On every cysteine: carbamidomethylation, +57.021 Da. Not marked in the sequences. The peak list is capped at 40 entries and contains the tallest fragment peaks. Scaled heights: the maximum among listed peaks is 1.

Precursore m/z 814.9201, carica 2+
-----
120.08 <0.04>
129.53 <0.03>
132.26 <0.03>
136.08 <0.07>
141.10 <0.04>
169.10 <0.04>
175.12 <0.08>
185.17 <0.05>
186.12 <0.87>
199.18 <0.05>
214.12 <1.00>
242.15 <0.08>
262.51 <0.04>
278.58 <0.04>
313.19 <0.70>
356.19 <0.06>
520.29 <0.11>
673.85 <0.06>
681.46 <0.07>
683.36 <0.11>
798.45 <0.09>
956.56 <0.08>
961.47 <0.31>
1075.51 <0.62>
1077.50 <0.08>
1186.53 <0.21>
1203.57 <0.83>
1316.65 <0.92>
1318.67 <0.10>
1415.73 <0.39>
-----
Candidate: NVVLQNFMYTMLR
Probability: 0.99
Modified residues: none
Theoretical neutral mass: 1627.8215 Da
Explained intensity: 89%
Cleavages seen: 8 of 12
Explained peaks:
-----
120.08 <0.04> [imm. F]
129.53 <0.03> [n/a]
132.26 <0.03> [n/a]
136.08 <0.07> [imm. Y]
141.10 <0.04> [n/a]
169.10 <0.04> [n/a]
175.12 <0.08> [y1]
185.17 <0.05> [n/a]
186.12 <0.87> [a2]
199.18 <0.05> [n/a]
214.12 <1.00> [b2]
242.15 <0.08> [int(LQ)]
262.51 <0.04> [n/a]
278.58 <0.04> [n/a]
313.19 <0.70> [b3]
356.19 <0.06> [int(LQN)]
520.29 <0.11> [y4]
673.85 <0.06> [n/a]
681.46 <0.07> [n/a]
683.36 <0.11> [y5]
798.45 <0.09> [n/a]
956.56 <0.08> [n/a]
961.47 <0.31> [y7]
1075.51 <0.62> [y8]
1077.50 <0.08> [n/a]
1186.53 <0.21> [y9-17]
1203.57 <0.83> [y9]
1316.65 <0.92> [y10]
1318.67 <0.10> [n/a]
1415.73 <0.39> [y11]
-----

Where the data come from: Taxonomy: Homo sapiens. Acquired with HCD fragmentation.